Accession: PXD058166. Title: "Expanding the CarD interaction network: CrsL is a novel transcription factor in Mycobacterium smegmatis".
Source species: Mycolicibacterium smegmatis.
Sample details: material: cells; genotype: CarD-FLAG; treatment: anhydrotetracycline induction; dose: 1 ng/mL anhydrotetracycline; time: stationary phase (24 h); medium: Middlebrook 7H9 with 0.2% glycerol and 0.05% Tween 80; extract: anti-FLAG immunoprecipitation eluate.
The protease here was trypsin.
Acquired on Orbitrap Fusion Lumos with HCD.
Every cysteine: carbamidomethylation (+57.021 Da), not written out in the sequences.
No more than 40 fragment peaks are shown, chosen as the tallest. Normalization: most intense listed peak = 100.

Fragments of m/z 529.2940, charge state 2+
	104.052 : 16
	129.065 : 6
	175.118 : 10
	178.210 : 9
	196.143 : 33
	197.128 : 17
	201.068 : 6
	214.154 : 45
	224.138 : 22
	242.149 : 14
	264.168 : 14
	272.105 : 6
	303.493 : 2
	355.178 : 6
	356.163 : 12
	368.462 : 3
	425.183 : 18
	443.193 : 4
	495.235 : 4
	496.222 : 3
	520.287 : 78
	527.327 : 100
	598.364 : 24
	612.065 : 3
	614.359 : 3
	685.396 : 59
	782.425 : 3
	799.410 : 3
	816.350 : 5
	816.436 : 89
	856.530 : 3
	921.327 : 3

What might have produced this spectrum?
{"QIMSAPALAR": "99%"}

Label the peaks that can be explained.
527.327  y5
816.436  y8
520.287  prec-H2O++
685.396  y7
214.154  a2
598.364  y6
224.138  b2-H2O
104.052  imm M
242.149  b2
264.168  y5++
356.163  b3-NH3
175.118  y1
355.178  b3-H2O
443.193  b4-NH3
799.410  y8-NH3

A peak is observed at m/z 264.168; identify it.
That peak, m/z 264.168, is y5++: the last 5 residues (PALAR), charge 2+.

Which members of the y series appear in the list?
y1, y5, y6, y7 and y8.